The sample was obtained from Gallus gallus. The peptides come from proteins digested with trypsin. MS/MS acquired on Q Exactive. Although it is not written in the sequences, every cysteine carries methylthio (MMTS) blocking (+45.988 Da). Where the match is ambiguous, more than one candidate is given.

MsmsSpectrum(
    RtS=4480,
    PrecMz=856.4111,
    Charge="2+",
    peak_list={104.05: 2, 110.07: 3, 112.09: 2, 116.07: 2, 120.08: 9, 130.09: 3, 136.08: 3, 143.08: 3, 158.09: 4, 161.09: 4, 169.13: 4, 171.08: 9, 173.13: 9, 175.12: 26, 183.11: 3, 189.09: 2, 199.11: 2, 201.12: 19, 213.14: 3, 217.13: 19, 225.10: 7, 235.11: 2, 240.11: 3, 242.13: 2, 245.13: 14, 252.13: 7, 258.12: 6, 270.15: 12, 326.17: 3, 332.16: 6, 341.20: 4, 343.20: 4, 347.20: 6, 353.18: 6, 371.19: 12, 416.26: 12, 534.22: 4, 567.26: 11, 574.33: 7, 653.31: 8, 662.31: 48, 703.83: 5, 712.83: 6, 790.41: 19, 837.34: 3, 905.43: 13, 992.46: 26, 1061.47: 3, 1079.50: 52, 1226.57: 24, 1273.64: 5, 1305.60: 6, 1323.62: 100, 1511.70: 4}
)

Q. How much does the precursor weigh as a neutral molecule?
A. By the relation M = (m/z − 1.00728) × 2, M is 1710.808 Da.

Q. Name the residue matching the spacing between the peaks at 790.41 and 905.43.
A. Observed 115.02, residue mass 115.03, matched to aspartate (D).

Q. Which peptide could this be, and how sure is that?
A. LSSTPFSSDESGGLTAR, probability 99%

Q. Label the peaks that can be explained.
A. 112.09 = Imm-R-17 | 120.08 = Imm-F | 158.09 = y1-17 | 161.09 = internal ST-28 | 173.13 = a2 | 175.12 = y1 | 183.11 = b2-18 | 189.09 = internal ST | 199.11 = internal TP | 201.12 = b2 | 217.13 = internal PF-28 | 235.11 = internal FS | 245.13 = internal PF | 270.15 = b3-18 | 332.16 = internal PFS | 343.20 = internal GLTA | 347.20 = y3 | 371.19 = b4-18 | 534.22 = internal PFSSD | 574.33 = y6 | 653.31 = y13-18^2 | 662.31 = y13^2 | 703.83 = y14-18^2 | 712.83 = y14^2 | 790.41 = y8 | 905.43 = y9 | 992.46 = y10 | 1061.47 = y11-18 | 1079.50 = y11 | 1226.57 = y12 | 1305.60 = y13-18 | 1323.62 = y13 | 1511.70 = y15

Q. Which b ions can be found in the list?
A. b2.

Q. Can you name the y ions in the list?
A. y1, y3, y6, y8, y9, y10, y11, y12, y13, y14 and y15.

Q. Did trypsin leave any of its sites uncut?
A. Missed cleavages: none.